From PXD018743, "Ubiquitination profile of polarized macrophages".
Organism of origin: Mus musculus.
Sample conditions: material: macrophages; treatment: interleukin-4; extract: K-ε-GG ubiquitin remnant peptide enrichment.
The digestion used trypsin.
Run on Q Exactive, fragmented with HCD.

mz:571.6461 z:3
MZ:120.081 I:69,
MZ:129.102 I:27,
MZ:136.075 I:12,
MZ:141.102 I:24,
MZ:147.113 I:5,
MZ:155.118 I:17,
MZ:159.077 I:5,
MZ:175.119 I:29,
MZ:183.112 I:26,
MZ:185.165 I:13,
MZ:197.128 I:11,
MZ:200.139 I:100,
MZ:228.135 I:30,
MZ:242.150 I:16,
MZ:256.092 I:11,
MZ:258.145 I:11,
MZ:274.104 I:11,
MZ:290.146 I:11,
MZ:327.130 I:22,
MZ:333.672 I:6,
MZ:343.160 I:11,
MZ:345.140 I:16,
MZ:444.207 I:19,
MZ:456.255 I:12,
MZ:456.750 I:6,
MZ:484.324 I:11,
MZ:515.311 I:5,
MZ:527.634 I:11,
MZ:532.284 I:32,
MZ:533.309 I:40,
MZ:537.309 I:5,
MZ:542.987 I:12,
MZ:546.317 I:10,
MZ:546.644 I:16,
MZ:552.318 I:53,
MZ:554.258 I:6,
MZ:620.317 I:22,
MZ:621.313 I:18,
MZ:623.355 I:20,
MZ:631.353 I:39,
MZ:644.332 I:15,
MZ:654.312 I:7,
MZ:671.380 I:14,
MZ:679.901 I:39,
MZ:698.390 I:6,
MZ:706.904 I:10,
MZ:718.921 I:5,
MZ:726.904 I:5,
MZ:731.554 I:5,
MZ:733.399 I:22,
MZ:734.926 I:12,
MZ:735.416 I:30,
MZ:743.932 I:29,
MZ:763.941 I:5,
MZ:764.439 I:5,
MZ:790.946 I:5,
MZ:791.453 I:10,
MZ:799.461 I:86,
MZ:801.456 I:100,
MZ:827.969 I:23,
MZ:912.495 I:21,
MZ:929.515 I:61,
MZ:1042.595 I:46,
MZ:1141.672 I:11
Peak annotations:
175.119: y1
290.146: y2
532.284: y3
631.353: y4
801.456: y6
929.515: y7
1042.595: y8
1141.672: y9
228.135: b2
343.160: b3
456.255: y7-H2O^2+
456.750: y7-NH3^2+
790.946: y14-H2O^2+
554.258: b6-H2O
654.312: b7-NH3
200.139: a2
256.092: DAS-H2O internal
258.145: SAV internal
274.104: DAS internal
345.140: DASA internal
791.453: y14-H2O^2+ 13C
Best hit: NLDASAVIQGLVK(+114.04)DR
Confidence: 0.99
Modifications: a diglycine remnant of ubiquitin on K13 | Molecular formula: C72H125N23O25 | Calculated monoisotopic mass: 1711.9217 Da | Error: -3.0 ppm | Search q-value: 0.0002 | Protein match: WD repeat-containing protein 75 (Wdr75, Q3U821) | Residues: 319-333 | Taxon: Mus musculus | Precursor neutral mass: 1711.916 Da